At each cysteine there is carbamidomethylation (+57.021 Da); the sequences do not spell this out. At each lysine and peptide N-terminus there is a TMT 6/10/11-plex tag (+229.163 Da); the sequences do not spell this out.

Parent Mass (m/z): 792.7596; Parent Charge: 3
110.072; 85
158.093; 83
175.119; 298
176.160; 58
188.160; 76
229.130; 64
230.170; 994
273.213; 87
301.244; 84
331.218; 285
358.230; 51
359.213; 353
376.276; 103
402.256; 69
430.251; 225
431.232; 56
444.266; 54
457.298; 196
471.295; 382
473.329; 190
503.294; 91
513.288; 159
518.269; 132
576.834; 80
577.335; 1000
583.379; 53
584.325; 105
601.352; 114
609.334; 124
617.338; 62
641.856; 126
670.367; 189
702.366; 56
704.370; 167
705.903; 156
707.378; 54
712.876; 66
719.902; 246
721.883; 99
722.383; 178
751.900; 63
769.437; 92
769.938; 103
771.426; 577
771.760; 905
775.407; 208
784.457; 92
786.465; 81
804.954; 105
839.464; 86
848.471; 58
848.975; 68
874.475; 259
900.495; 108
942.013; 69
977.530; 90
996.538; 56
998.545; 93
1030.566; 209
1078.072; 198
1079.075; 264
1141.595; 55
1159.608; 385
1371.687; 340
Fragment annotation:
175.119  y1
431.232  y5
518.269  y6
617.338  y7
704.370  y8
775.407  y9
874.475  y10
1030.566  y12
1159.608  y13
1371.687  y15
900.495  y17++
359.213  b1
430.251  b2
503.294  b5++
609.334  b7++
702.366  b9++
751.900  b10++
158.093  y1-NH3
229.130  y2-NH3
1141.595  y13-H2O
513.288  b3-CH4SO
584.325  b4-CH4SO
331.218  a1
402.256  a2
771.426  precursor-CH4SO+++
230.170  tag ion
771.760  precursor-CH4SO+++ 13C
Candidate peptides: {"EAM(+15.99)AKPDEGVVASVSGGAAR": 0.99}
Modified residues: oxidation on M3
Formula: C94[13C]8H172N26[15N]2O34S
Monoisotopic mass: 2375.2521 Da
Precursor error: +2.1 ppm
Intensity explained: 55%
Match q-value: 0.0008
Measured neutral mass: 2375.257 Da

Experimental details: The analysed material came from Mus musculus. The sample: strain: C57BL/6 background; material: tibialis anterior muscle; health: mixed: healthy and Duchenne muscular dystrophy models; time: 16 weeks of age; multiplexed genotypes: wild type, mdx, mdx52 (3 mice each); fraction: IEF fraction 56. Proteins were subjected to digestion with trypsin. Mass spectrometer Q Exactive, fragmentation HCD.